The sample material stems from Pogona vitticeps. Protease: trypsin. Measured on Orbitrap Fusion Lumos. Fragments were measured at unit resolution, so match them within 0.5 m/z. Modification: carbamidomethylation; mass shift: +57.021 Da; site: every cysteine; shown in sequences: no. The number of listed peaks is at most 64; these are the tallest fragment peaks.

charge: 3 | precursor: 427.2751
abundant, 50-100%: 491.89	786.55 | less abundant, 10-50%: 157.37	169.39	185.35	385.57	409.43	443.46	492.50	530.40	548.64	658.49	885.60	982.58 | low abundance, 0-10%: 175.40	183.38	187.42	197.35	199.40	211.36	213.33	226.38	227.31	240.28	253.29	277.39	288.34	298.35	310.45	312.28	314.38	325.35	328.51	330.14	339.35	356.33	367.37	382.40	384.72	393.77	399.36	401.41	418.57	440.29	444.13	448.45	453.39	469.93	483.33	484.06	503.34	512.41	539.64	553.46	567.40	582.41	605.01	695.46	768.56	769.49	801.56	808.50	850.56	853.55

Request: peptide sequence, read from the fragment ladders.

Precursor at m/z 427.2751 and 3+, hence neutral mass 1278.803 Da.

Beginning at water plus a proton (19.018), read the y ions from the C-terminus:
y2 288.34: +269.32 = a mass that would fit L/I + R
y3 401.41: +113.07 = L/I
y4 530.40: +128.99 = E
y5 658.49: +128.09 = K/Q
y6 786.55: +128.06 = K/Q
y7 885.60: +99.05 = V
y8 982.58: +96.98 = P
Going from the last y ion to the whole peptide (MH+): 297.23 = a mass that would fit C(+57.02) + H

The b-ion series, read from the N-terminus, with a start of 1.007 (one proton):
b2 185.35: +184.34 = a mass that would fit A + L/I, or P + S
b3 298.35: +113.00 = L/I

Combined: [gap 184.34]LPV(K/Q)(K/Q)EL[gap 269.32]. These steps give only the mass of each gap. Any L could be I.

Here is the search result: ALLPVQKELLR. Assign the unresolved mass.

184.34 = AL (calculated 184.121)
269.32 = LR (calculated 269.185)
Whole peptide: calculated 1278.802 Da, measured 1278.803.

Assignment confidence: near certain
Matched peaks: 185.35 = b2+, 288.34 = y2+, 298.35 = b3+, 328.51 = y8+++, 393.77 = y6++, 401.41 = y3+, 440.29 = b8++, 443.46 = y7++, 491.89 = y8++, 530.40 = y4+, 548.64 = y9++, 553.46 = b10++, 658.49 = y5+, 768.56 = y6-H2O+, 769.49 = y6-NH3+, 786.55 = y6+, 885.60 = y7+, 982.58 = y8+